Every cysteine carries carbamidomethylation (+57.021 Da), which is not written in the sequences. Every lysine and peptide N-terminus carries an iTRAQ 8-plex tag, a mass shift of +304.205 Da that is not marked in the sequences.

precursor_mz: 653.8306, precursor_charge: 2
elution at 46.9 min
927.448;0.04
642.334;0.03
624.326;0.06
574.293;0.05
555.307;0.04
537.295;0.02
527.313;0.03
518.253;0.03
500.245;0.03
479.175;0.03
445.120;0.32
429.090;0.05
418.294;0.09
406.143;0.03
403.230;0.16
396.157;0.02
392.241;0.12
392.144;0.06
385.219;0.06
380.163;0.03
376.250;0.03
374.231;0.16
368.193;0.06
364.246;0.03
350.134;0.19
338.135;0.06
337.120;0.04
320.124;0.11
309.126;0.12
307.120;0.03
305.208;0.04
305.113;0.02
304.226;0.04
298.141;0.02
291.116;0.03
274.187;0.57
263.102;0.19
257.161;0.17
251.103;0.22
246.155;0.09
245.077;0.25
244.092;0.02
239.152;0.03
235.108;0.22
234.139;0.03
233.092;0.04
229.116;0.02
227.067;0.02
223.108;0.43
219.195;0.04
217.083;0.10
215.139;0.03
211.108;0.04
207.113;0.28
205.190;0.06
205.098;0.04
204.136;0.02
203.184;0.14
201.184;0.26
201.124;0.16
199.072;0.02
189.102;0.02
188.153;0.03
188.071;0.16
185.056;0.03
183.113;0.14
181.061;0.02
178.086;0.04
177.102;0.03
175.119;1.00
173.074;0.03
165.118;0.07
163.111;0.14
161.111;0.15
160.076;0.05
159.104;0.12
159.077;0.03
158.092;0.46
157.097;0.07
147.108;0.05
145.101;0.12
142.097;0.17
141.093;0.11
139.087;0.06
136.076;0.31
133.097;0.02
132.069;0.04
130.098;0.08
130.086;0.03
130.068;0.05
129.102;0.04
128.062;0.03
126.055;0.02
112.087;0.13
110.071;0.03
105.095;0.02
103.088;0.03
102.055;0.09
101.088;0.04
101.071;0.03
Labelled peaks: 175.119: y1 +R; 274.187: y2 +V; 403.230: y3 +E; 518.253: y4 +D; 392.241: b1 +S; 555.307: b2 +Y; 642.334: b3 +S; 158.092: y1-NH3; 257.161: y2-NH3; 385.219: y3-H2O; 500.245: y4-H2O; 537.295: b2-H2O; 624.326: b3-H2O; 364.246: a1; 527.313: a2; 350.134: int SFD; 392.144: int FDE; 479.175: int SFDE; 102.055: imm(E); 112.087: imm(R-NH3); 136.076: imm(Y); 305.208: intact tag
Best match: SYSFDEVR, almost certain
Modifications: only the fixed ones; Precursor mass error: -3.2 ppm; Matched intensity: 37%; Residues whose order the peaks leave open: none

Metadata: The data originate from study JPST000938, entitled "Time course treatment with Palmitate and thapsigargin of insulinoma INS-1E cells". Biological source: Rattus rattus. Experimental condition: material: INS-1E insulinoma cells; strain: INS-1E. Protease used: trypsin. Recorded with HCD fragmentation (instrument: LTQ Orbitrap Velos).